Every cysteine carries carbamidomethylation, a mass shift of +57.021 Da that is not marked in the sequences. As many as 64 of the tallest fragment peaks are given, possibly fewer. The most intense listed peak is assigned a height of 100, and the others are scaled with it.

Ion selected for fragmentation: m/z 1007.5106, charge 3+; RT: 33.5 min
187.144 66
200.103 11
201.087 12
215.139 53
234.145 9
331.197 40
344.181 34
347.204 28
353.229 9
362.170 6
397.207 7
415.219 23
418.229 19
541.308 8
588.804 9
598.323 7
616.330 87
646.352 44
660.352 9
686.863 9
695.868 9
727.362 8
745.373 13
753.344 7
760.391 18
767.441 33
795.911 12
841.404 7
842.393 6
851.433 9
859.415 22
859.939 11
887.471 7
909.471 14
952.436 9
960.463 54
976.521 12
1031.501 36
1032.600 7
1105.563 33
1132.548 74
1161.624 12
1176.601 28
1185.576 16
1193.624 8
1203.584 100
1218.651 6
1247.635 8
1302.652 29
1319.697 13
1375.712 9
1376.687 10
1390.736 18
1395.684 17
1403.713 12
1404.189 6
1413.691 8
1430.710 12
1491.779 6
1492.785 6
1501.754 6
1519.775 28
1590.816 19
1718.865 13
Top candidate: TLEAPVRPPAEGTAEAQVATATNEPTSPSK (very strong)
Modifications: none
Calculated monoisotopic mass: 3019.5098 Da
Precursor error: +0.0 ppm
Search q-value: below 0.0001
Protein: Dihydrolipoamide acetyltransferase component of pyruvate dehydrogenase complex (CTHT_0009610, G0S0D3)
Observed mass: 3019.510 Da
Order taken from the database: T1-L2, P5-R7, P8-E11, P25-T26, S29-K30
Matched peaks: 1203.584 is y12, 616.330 is y6, 1132.548 is y11, 187.144 is a2, 960.463 is y9, 215.139 is b2, 331.197 is y3, 1031.501 is y10, 344.181 is b3, 767.441 is b7, 1302.652 is y13, 1519.775 is b15, 415.219 is b4, 859.415 is y8, 418.229 is y4, 1590.816 is b16, 1390.736 is b14, 760.391 is b15++, 1185.576 is y12-H2O, 909.471 is b18++, 745.373 is y7, 1319.697 is b13, 1718.865 is b17, 795.911 is b16++, 1161.624 is b11, 1430.710 is y14, 201.087 is EA internal, 200.103 is AQ internal, 859.939 is b17++, 353.229 is PVR internal, 660.352 is b13++, 234.145 is y2, 695.868 is b14++, 686.863 is b14-H2O++, 1413.691 is y14-NH3, 727.362 is y7-H2O, 598.323 is y6-H2O, 397.207 is b4-H2O, 841.404 is y8-H2O, 1492.785 is a15 isotope, 1491.779 is a15, 1218.651 is b12, 842.393 is y8-NH3, 1501.754 is y15

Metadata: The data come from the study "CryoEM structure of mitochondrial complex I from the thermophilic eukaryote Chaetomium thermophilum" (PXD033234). The sample was prepared from Thermochaetoides thermophila. Mitochondrial complex I was purified from the thermophilic fungus Chaetomium thermophilum for a cryo-EM structure study. A single proteomic run checks the protein composition of the purified complex. Recorded for this sample: material: purified mitochondrial complex I. Proteolysis was carried out with trypsin. These are HCD spectra acquired on Orbitrap Fusion Lumos.